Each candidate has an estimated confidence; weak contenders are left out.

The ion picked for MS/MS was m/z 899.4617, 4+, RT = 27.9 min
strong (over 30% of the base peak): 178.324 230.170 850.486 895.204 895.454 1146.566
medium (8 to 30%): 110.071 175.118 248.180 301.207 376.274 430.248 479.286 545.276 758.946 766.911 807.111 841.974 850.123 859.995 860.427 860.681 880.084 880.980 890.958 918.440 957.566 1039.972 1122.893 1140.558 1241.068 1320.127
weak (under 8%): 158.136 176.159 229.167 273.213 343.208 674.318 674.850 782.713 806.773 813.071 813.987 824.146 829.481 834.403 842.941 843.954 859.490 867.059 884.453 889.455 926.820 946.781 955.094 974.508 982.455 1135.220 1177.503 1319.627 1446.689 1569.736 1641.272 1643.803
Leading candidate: (tmt)-AEDEGSTEEGGK(tmt)ADEDK(tmt)SDAEGK(tmt)PAR [high]
Modified residues: a TMT 6/10/11-plex tag on the N-terminus, a TMT 6/10/11-plex tag on K12, a TMT 6/10/11-plex tag on K17 and a TMT 6/10/11-plex tag on K23
Molecular formula: C137[13C]16H248N36[15N]4O58
Calculated mass: 3593.8104 Da
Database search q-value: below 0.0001
Source protein: Transcription elongation factor A protein-like 5 (Tceal5, Q8CCT4)
Position in protein: 18-43
Protein's organism: Mus musculus
Order taken from the database: G5-E9, G10-A13, K17-D19, A20-E21, G22-K23, P24-A25
Identified fragments: y1 +R (175.118) | y3 +PA (343.208) | y7 (957.566) | y7²⁺ (479.286) | y10²⁺ +K(tmt)SD (758.946) | y12²⁺ +ED (880.980) | y17³⁺ (806.773) | y22³⁺ (974.508) | b1 +(tmt)-A (301.207) | b2 +E (430.248) | b3 +D (545.276) | b4 +E (674.318) | b9 (1177.503) | b13²⁺ (860.427) | b15²⁺ +DE (982.455) | b16²⁺ +D (1039.972) | b19²⁺ +K(tmt)SD (1319.627) | b19³⁺ (880.084) | b21³⁺ +AE (946.781) | a1 (273.213) | precursor-NH3⁴⁺ (895.204) | intact tag (230.170) | y17³⁺+i (807.111) | precursor-NH3⁴⁺+i (895.454) | b19²⁺+i (1320.127)

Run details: Taxonomy: Mus musculus. Experimental condition: strain: C57BL/6J; material: quadriceps muscle; extract: TiO2 phosphopeptide enrichment (acetyl-lysine flow-through); sex: female; mixed groups: young, aged, aged + Corylin, pooled reference. Peptides were generated by digestion with trypsin. Source instrument: Orbitrap Fusion Lumos.